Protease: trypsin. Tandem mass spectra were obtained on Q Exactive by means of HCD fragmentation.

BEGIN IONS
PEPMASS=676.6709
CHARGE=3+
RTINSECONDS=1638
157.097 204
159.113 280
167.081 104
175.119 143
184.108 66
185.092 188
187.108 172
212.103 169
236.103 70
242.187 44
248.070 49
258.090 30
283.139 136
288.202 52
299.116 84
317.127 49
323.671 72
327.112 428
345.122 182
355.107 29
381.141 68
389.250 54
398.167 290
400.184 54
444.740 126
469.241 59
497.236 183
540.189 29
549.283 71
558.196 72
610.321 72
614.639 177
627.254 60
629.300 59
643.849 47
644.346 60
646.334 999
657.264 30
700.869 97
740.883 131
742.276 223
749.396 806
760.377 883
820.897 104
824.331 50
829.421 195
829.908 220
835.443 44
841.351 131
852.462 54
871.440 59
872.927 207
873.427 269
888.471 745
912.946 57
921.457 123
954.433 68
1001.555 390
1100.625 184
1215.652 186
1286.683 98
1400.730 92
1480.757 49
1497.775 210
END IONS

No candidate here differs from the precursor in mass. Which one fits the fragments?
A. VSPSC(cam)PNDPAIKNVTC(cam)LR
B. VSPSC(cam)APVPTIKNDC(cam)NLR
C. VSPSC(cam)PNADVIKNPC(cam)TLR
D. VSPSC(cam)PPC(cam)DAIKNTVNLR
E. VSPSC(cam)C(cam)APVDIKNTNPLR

Best fit: C

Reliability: 0.99
Peaks accounted for: 157.097 is internal SP-CO, 159.113 is a2+, 167.081 is internal SP-H2O, 175.119 is y1+, 184.108 is internal PN-CO, 185.092 is internal SP, 187.108 is b2+, 212.103 is internal PN, 242.187 is internal IK, 248.070 is internal SC(cam), 258.090 is internal C(cam)P, 283.139 is internal PNA, 288.202 is y2+, 323.671 is y5++, 327.112 is internal PSC(cam)-H2O, 345.122 is internal PSC(cam), 389.250 is y3+, 398.167 is internal PNAD, 400.184 is internal NADV, 444.740 is y7++, 497.236 is internal PNADV, 549.283 is y4+, 610.321 is internal PNADVI, 614.639 is y16+++, 627.254 is internal PSC(cam)PNA, 643.849 is y11++, 644.346 is y11++ isotope, 646.334 is y5+, 700.869 is y12++, 740.883 is y13-NH3++, 749.396 is y13++, 760.377 is y6+, 820.897 is y14-NH3++, 871.440 is y7-NH3+, 872.927 is y15++, 873.427 is y15++ isotope, 888.471 is y7+, 912.946 is y16-NH3++, 921.457 is y16++, 1001.555 is y8+, 1100.625 is y9+, 1215.652 is y10+, 1286.683 is y11+, 1400.730 is y12+, 1480.757 is y13-NH3+, 1497.775 is y13+